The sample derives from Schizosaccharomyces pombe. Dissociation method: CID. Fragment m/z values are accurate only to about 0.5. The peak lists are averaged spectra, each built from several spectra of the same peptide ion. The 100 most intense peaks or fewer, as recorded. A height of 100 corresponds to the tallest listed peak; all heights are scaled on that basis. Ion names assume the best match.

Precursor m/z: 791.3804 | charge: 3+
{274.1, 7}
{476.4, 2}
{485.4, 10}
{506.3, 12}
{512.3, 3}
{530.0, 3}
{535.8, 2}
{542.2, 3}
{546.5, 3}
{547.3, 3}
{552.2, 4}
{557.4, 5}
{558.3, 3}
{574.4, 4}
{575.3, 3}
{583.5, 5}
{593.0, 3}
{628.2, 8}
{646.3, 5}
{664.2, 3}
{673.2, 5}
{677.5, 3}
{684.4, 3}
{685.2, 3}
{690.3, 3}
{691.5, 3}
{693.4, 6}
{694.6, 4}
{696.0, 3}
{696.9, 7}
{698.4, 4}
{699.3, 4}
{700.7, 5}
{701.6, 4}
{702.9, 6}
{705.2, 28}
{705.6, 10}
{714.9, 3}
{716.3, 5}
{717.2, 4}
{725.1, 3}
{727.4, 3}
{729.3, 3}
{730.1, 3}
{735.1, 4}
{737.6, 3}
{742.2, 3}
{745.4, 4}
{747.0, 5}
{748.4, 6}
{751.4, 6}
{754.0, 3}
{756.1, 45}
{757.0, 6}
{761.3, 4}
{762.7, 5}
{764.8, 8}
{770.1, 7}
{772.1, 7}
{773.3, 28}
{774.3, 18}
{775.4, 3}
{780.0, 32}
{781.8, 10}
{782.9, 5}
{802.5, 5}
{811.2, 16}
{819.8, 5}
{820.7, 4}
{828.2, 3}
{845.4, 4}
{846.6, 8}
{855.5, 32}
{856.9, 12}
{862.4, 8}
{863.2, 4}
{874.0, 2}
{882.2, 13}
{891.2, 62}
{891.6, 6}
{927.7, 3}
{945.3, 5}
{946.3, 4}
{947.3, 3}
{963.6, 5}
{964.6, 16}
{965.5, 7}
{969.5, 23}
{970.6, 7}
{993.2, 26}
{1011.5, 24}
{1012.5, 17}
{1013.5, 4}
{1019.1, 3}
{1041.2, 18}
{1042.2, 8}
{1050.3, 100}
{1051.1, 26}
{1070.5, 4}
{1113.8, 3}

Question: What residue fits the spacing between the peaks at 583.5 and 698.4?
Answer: The gap equals 114.9 and corresponds to aspartate (D), which has a residue mass of 115.0.

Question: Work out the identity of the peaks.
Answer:
b2: 274.1
y9++: 485.4
y5: 583.5
y6: 698.4
y13++: 705.2
y14++: 756.1
y16-H2O++: 846.6
y16++: 855.5
b8: 862.4
y17-H2O++: 882.2
y17++: 891.2
y18++: 964.6
y9: 969.5
y9 isotope: 970.6
y19++: 993.2
y20-H2O++: 1041.2
y20++: 1050.3
y10: 1070.5

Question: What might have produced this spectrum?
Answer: SWNGFAAQTPQNTPSSDVHLSK (0.99)